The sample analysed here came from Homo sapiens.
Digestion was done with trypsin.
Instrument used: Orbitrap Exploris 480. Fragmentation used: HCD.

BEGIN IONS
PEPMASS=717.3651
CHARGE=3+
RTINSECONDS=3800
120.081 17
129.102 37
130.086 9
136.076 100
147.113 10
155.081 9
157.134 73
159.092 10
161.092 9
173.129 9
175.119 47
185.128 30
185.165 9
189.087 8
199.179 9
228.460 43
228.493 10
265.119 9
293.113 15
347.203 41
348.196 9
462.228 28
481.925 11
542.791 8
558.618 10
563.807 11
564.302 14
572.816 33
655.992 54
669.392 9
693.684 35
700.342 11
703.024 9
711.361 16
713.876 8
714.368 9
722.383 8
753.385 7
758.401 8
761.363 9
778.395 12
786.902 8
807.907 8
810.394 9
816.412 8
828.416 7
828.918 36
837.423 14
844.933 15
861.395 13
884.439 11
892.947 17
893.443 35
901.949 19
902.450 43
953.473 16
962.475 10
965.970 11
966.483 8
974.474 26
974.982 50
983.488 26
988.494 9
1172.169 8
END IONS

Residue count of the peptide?
The peptide is 19 residues long.

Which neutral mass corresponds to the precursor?
M = (m/z − 1.00728) × 3 = 2149.073 Da.

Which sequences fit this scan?
* ALYETELADARRALDDTAR	0.99

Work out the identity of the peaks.
imm Y at 136.076, a2+ at 157.134, y1+ at 175.119, b2+ at 185.128, int(YE-CO) at 265.119, int(YE) at 293.113, y3+ at 347.203, b3+ at 348.196, y4+ at 462.228, y10-H2O++ at 563.807, y10-NH3++ at 564.302, y10++ at 572.816, y17+++ at 655.992, y18+++ at 693.684, precursor-H2O+++ at 711.361, y13-NH3++ at 713.876, y13++ at 722.383, y14-NH3++ at 778.395, y14++ at 786.902, y15-H2O++ at 828.416, y15-NH3++ at 828.918, y15++ at 837.423, b15++ at 844.933, y16-H2O++ at 892.947, b16-H2O++ at 893.443, y16++ at 901.949, b16++ at 902.450, y17-H2O++ at 974.474, y17-NH3++ at 974.982, y17++ at 983.488, b18++ at 988.494